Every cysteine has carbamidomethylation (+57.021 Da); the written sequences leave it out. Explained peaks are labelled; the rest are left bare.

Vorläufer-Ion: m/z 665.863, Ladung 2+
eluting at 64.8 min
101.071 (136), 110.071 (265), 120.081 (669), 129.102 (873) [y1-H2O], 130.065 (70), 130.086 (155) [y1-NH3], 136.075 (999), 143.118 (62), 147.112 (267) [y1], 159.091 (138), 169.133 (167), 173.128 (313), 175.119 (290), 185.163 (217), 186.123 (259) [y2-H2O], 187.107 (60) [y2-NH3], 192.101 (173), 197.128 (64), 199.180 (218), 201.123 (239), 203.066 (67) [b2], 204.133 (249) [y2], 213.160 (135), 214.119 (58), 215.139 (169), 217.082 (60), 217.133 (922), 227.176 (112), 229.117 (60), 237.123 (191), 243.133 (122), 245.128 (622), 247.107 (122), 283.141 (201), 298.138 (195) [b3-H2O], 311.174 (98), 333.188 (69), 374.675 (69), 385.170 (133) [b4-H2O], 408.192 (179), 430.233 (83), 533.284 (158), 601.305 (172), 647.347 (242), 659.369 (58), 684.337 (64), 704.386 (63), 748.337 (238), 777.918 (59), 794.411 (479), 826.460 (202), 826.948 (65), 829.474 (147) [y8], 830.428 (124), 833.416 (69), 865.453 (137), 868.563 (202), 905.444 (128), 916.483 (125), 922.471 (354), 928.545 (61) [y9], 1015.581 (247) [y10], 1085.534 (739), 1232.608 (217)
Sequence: DSLSVENAVLVGK
Conf.: strong
PTMs: none
Molecular formula: C57H99N15O21
Calculated mass: 1329.7140 Da
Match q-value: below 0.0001
Measured neutral mass: 1329.711 Da
Order not fixed by the main ion series: D1-S2, E6-V11

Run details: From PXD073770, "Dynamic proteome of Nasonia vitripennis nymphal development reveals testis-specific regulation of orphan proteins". This sample is of Nasonia vitripennis origin. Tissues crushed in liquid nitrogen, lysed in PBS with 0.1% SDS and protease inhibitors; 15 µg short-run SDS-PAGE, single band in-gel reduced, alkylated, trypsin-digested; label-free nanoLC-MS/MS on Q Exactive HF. Proteins were subjected to digestion with trypsin. Spectra from Q Exactive HF.